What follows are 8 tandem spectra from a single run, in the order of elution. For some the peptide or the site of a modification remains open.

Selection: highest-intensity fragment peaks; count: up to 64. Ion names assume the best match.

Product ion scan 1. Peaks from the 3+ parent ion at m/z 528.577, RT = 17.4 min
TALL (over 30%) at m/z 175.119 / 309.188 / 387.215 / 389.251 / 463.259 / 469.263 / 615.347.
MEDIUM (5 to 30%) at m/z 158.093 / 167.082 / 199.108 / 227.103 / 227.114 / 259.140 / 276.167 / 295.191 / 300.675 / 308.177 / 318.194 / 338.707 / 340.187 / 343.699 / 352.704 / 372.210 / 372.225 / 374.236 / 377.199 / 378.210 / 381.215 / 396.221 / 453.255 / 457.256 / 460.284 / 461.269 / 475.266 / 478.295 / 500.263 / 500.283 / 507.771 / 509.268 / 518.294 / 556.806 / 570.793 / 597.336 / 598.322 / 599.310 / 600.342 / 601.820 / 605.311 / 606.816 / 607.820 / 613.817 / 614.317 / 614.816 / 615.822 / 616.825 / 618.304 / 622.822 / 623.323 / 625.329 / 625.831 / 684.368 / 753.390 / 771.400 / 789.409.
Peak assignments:
m/z 158.093: y1-17
m/z 175.119: y1
m/z 259.140: y2-17
m/z 276.167: y2
m/z 308.177: y5(2+)
m/z 309.188: b3-98(2+)
m/z 340.187: int. PEL
m/z 352.704: b4-98(2+)
m/z 372.225: y3-17
m/z 389.251: y3
m/z 461.269: b2-98
m/z 500.283: y4-18
m/z 507.771: y9-98(2+)
m/z 518.294: y4
m/z 597.336: y5-18
m/z 598.322: y5-17
m/z 615.347: y5
m/z 684.368: y6-98
m/z 771.400: y7-98
Call: (+304.21)-S(+79.97)SRSS(+79.97)PELTR, probability 85%; else (+304.21)-SS(+79.97)RSS(+79.97)PELTR, probability 10%
Modified residues: a TMTpro tag on the N-terminus, phosphorylation on S1 and phosphorylation on S5
Organism: Mus musculus

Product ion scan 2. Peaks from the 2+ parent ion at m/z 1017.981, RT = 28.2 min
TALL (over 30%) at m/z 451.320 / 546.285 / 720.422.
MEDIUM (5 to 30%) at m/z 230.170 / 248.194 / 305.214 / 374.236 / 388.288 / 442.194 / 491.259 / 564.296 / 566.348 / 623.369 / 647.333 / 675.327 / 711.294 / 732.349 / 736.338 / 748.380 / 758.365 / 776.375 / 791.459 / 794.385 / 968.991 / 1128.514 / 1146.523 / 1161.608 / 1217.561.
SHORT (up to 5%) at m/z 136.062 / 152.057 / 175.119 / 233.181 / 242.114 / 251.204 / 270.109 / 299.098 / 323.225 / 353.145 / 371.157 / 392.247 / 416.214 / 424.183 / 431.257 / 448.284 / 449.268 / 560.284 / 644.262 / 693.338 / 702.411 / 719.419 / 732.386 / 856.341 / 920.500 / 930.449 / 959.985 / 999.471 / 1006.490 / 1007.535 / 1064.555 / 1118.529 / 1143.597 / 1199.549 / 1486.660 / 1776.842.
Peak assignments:
m/z 242.114: int. PGS
m/z 270.109: int. PGD
m/z 305.214: intact tag
m/z 371.157: int. PGSE
m/z 392.247: b1
m/z 431.257: b2-18
m/z 442.194: int. PGSEA
m/z 449.268: b2
m/z 451.320: y1
m/z 546.285: b3-18
m/z 564.296: b3
m/z 566.348: y2
m/z 623.369: y3
m/z 675.327: b4-18
m/z 693.338: b4
m/z 702.411: y4-18
m/z 720.422: y4
m/z 736.338: y11(2+)
m/z 776.375: b5-98
m/z 791.459: y5
m/z 856.341: b5-18
m/z 920.500: y6
m/z 930.449: b7-98
m/z 968.991: precursor-98(2+)
m/z 1007.535: y7
m/z 1064.555: y8
m/z 1143.597: y9-18
m/z 1146.523: b9-98
m/z 1161.608: y9
m/z 1217.561: b10-98
m/z 1486.660: b13-98
Call: (+304.21)-SGDET(+79.97)PGSEAPGDK(+304.21), probability 90%; else (+304.21)-S(+79.97)GDETPGSEAPGDK(+304.21), probability 10%
Modified residues: a TMTpro tag on the N-terminus, phosphorylation on T5 and a TMTpro tag on K14

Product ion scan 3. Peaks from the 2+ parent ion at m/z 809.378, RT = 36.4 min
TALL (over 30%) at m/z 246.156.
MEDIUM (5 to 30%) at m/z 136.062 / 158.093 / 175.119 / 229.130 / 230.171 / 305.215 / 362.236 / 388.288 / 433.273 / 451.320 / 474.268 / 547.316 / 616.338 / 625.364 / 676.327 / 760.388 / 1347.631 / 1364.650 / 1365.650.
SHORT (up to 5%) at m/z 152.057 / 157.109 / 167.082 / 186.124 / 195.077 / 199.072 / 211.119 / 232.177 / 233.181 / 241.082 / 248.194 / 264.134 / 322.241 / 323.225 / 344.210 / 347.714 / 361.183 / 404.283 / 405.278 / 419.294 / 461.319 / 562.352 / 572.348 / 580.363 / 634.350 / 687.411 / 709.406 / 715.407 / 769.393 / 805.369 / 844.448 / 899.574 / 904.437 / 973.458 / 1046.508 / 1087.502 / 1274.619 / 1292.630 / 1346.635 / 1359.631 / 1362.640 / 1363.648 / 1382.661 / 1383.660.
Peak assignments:
m/z 157.109: y1-18
m/z 158.093: y1-17
m/z 175.119: y1
m/z 229.130: y2-17
m/z 246.156: y2
m/z 305.215: intact tag
m/z 361.183: y3
m/z 405.278: a1
m/z 433.273: b1
m/z 474.268: y4
m/z 547.316: b2
m/z 616.338: b3-98
m/z 676.327: y6
m/z 715.407: b4-98
m/z 760.388: precursor-98(2+)
m/z 805.369: y7
m/z 844.448: b5-98
m/z 904.437: y8
m/z 973.458: y9-98
m/z 1046.508: b7-98
m/z 1087.502: y10-98
m/z 1274.619: b9-98
Call: (+304.21)-QNS(+79.97)VESDLDAR, probability 99%
Modified residues: a TMTpro tag on the N-terminus and phosphorylation on S3
Organism: Mus musculus

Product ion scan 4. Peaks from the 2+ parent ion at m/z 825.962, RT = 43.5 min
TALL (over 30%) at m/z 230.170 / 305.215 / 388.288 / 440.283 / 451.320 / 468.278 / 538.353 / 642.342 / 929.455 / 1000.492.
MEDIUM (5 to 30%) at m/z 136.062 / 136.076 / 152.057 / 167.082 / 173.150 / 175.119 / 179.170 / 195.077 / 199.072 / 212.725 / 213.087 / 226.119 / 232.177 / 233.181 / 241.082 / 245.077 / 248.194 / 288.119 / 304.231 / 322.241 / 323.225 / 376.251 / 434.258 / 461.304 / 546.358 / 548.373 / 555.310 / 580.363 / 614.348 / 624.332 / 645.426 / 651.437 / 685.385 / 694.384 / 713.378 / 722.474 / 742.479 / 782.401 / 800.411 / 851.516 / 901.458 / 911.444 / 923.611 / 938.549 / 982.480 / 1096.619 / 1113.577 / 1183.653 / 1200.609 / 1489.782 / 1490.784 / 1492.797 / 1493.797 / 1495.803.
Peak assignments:
m/z 136.076: Imm-Y
m/z 288.119: int. ASE
m/z 305.215: intact tag
m/z 440.283: a1
m/z 451.320: y1
m/z 468.278: b1
m/z 538.353: y2
m/z 555.310: b2
m/z 614.348: a3
m/z 624.332: b3-18
m/z 642.342: b3
m/z 651.437: y3
m/z 685.385: a4
m/z 713.378: b4
m/z 722.474: y4
m/z 782.401: b5-18
m/z 800.411: b5
m/z 851.516: y5
m/z 901.458: a6
m/z 911.444: b6-18
m/z 929.455: b6
m/z 938.549: y6
m/z 982.480: b7-18
m/z 1000.492: b7
m/z 1096.619: y8
m/z 1113.577: b8
m/z 1183.653: y9
m/z 1200.609: b9
Call: (+304.21)-YSSASEAISK(+304.21), probability 99%
Modified residues: a TMTpro tag on the N-terminus and a TMTpro tag on K10

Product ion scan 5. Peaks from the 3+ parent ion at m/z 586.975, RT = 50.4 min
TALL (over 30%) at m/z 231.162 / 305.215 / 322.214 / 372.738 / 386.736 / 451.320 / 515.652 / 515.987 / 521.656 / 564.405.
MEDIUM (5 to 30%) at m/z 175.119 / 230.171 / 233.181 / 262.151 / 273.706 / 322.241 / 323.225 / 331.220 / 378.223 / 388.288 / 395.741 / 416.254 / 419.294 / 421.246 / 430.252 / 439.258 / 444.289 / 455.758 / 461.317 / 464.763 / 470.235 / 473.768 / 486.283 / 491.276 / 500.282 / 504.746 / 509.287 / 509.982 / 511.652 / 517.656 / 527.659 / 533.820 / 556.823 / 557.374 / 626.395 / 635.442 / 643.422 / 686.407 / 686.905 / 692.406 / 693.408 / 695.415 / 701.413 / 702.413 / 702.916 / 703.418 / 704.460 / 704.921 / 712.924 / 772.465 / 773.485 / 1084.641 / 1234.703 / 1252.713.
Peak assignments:
m/z 231.162: b1(2+)
m/z 305.215: intact tag
m/z 322.214: b3-98(2+)
m/z 386.736: b4-98(2+)
m/z 430.252: b5-98(2+)
m/z 451.320: y1
m/z 461.317: b1
m/z 470.235: b5-18(2+)
m/z 557.374: b2-17
m/z 564.405: y2
m/z 635.442: y3
m/z 643.422: b3-98
m/z 704.460: y4-98
m/z 772.465: b4-98
Call: (+304.21)-RLS(+79.97)ESS(+79.97)ALK(+304.21), probability 65%; else (+304.21)-RLS(+79.97)ES(+79.97)SALK(+304.21), probability 25%; else (+304.21)-RLSES(+79.97)S(+79.97)ALK(+304.21), probability 10%
Organism: Mus musculus

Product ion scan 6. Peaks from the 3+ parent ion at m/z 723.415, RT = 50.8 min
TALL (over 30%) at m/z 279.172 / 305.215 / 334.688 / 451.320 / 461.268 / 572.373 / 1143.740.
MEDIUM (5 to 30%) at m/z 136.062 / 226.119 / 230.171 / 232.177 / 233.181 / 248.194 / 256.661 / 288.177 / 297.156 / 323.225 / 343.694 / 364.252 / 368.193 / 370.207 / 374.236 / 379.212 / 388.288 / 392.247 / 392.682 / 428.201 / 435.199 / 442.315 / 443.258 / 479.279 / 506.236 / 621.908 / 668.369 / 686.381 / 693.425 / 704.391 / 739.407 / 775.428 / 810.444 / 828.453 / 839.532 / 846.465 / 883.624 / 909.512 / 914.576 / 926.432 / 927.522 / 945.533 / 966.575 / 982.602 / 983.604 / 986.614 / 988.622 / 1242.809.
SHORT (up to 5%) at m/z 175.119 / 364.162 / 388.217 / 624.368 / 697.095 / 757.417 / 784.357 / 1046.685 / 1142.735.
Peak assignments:
m/z 297.156: int. PQA
m/z 305.215: intact tag
m/z 364.252: a1
m/z 368.193: int. PQAA
m/z 370.207: int. QAAV
m/z 392.247: b1
m/z 442.315: y2(2+)
m/z 451.320: y1
m/z 461.268: b2-98
m/z 572.373: y4(2+)
m/z 621.908: y5(2+)
m/z 686.381: b4-98
m/z 693.425: int. PYK(+304.21)
m/z 757.417: b5-98
m/z 784.357: b4
m/z 828.453: b6-98
m/z 883.624: y2
m/z 926.432: b6
m/z 927.522: b7-98
m/z 1046.685: y3
m/z 1143.740: y4
m/z 1242.809: y5
Call: (+304.21)-SS(+79.97)PQAAVPYK(+304.21)K(+304.21), probability 98%
Modified residues: a TMTpro tag on the N-terminus, phosphorylation on S2, a TMTpro tag on K10 and a TMTpro tag on K11
Organism: Mus musculus

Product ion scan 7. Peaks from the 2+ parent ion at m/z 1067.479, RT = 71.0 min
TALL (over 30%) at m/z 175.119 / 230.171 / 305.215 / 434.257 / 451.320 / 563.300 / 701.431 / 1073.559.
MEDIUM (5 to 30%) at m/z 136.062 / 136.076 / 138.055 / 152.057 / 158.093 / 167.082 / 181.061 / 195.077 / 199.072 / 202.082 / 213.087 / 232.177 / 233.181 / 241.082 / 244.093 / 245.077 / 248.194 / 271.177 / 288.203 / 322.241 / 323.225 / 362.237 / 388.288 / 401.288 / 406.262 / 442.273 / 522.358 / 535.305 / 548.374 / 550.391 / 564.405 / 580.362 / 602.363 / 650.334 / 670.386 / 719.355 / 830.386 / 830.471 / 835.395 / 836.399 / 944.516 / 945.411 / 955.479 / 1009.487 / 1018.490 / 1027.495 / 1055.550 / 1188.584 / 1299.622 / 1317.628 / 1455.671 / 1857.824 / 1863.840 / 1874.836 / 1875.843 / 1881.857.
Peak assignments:
m/z 158.093: y1-17
m/z 175.119: y1
m/z 202.082: int. SN
m/z 244.093: int. EN
m/z 245.077: int. ED
m/z 271.177: y2-17
m/z 288.203: y2
m/z 305.215: intact tag
m/z 401.288: y3
m/z 406.262: a1
m/z 434.257: b1
m/z 535.305: a2
m/z 563.300: b2
m/z 602.363: y5
m/z 650.334: b3
m/z 701.431: y6
m/z 719.355: b4-98
m/z 830.471: y7
m/z 944.516: y8
m/z 1018.490: precursor-98(2+)
m/z 1055.550: y9-18
m/z 1073.559: y9
m/z 1188.584: y10
m/z 1299.622: y11-18
m/z 1317.628: y11
Call: (+304.21)-EESS(+79.97)EDENEVSNILR, probability 98%
Modified residues: a TMTpro tag on the N-terminus and phosphorylation on S4
Organism: Mus musculus

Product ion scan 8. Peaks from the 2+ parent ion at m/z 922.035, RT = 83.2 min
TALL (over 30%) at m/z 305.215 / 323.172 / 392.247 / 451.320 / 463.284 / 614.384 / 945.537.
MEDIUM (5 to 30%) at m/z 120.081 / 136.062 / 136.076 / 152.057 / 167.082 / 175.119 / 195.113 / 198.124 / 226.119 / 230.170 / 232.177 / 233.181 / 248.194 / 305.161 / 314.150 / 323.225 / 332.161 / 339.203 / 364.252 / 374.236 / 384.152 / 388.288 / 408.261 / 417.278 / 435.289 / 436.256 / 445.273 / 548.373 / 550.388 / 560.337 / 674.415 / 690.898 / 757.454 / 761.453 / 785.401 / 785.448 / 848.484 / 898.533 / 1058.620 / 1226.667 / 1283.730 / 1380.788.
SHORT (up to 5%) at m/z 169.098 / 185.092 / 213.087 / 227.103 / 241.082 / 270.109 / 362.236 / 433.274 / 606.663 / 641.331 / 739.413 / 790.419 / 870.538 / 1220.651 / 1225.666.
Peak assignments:
m/z 120.081: Imm-F
m/z 136.076: Imm-Y
m/z 167.082: int. PS-18
m/z 169.098: int. AP
m/z 185.092: int. PS
m/z 195.113: int. PP
m/z 198.124: int. PQ-28
m/z 226.119: int. PQ
m/z 305.215: intact tag
m/z 314.150: int. PSF-18
m/z 323.172: int. PPQ
m/z 332.161: int. PSF
m/z 339.203: int. PQL
m/z 364.252: a1
m/z 392.247: b1
m/z 435.289: a2
m/z 436.256: int. PPQL
m/z 445.273: b2-18
m/z 451.320: y1
m/z 463.284: b2
m/z 560.337: b3
m/z 614.384: y2
m/z 690.898: y9(2+)
m/z 757.454: a5
m/z 761.453: y3
m/z 785.448: b5
m/z 848.484: y4
m/z 870.538: a6
m/z 898.533: b6
m/z 945.537: y5
m/z 1058.620: y6
m/z 1283.730: y8
m/z 1380.788: y9
Call: (+304.21)-SAPPQLPSFYK(+304.21), probability 99%
Modified residues: a TMTpro tag on the N-terminus and a TMTpro tag on K11
Organism: Mus musculus

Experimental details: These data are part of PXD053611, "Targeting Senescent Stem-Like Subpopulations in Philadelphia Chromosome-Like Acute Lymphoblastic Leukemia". The specimen is from Mus musculus. Conditions of this sample: run type: fraction series; material: leukemia cells from xenograft; health: CRLF2-rearranged Ph-like B-cell acute lymphoblastic leukemia; treatment: ruxolitinib in vivo; extract: TiO2 phosphopeptide enrichment; mixed channels: ruxolitinib 0, 3, 7, 28, 56 days in two xenograft models; fraction: 5. Digestion of the proteins employed trypsin. Recorded with HCD fragmentation (instrument: Q Exactive HF).